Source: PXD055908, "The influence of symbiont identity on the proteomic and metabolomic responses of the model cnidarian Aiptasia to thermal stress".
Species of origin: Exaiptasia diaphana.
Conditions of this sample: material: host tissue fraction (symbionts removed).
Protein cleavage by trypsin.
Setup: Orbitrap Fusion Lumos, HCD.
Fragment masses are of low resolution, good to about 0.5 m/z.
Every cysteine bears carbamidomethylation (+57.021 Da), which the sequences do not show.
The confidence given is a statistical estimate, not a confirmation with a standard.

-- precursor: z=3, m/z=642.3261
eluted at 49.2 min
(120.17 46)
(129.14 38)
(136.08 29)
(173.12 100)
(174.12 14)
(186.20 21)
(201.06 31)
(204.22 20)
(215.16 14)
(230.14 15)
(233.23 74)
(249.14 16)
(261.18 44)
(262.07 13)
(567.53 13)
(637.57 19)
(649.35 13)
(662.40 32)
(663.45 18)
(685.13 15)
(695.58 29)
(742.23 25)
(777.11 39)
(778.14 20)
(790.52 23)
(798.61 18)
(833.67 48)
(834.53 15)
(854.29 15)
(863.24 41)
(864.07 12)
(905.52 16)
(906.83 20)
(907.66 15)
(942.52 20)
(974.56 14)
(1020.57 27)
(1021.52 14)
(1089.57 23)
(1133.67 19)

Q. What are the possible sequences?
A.
* TVELDAYLDDKPVQYR (0.99)

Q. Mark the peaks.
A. 136.08 [Imm-Y]; 173.12 [a2]; 201.06 [b2]; 567.53 [y9(2+)]; 662.40 [y5]; 663.45 [y5 isotope]; 742.23 [y12(2+)]; 790.52 [y6]; 798.61 [y13(2+)]; 863.24 [y14(2+)]; 905.52 [y7 or b8]; 1020.57 [y8 or b9]; 1133.67 [y9]

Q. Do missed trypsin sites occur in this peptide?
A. None were missed.

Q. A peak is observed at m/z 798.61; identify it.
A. The signal at m/z 798.61 corresponds to y13(2+), namely the last 13 residues (LDAYLDDKPVQYR), charge 2+.

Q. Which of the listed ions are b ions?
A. b2.